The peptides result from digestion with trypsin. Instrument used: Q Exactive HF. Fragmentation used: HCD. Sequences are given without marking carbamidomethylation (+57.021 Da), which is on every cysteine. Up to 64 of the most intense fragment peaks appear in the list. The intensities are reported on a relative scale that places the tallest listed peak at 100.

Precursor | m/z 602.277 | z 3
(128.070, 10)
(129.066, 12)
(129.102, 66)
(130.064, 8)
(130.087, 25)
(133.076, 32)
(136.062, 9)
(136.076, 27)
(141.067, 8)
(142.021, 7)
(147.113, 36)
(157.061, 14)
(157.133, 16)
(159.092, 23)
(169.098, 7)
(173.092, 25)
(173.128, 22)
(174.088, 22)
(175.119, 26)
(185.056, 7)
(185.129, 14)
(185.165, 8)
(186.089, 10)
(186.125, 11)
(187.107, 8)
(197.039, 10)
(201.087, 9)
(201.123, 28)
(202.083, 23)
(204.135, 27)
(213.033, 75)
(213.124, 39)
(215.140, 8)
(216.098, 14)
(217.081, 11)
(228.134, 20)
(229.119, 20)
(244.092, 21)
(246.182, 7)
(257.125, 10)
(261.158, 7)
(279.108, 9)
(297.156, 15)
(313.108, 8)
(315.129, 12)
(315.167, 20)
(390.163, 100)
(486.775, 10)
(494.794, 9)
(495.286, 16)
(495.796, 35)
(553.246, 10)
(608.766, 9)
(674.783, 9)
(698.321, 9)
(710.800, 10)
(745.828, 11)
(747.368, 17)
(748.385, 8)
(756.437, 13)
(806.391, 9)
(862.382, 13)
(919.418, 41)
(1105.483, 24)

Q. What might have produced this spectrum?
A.
#1 NSLAANEWGN[+0.9840]EEREGK | near certain

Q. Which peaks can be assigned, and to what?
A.
y1-H2O 129.102
y1-NH3 130.087
y1 147.113
Imm-W 159.092
a2 174.088
b2-NH3 185.056
y2-H2O 186.125
y2-NH3 187.107
b2 202.083
y2 204.135
AAN internal 257.125
b3-H2O 297.156
ANE internal 315.129
b3 315.167
y9++ 553.246
y10-H2O++ 608.766
y11++ 674.783
y13++ 745.828
y6 747.368
y7 862.382
y8 919.418
y9 1105.483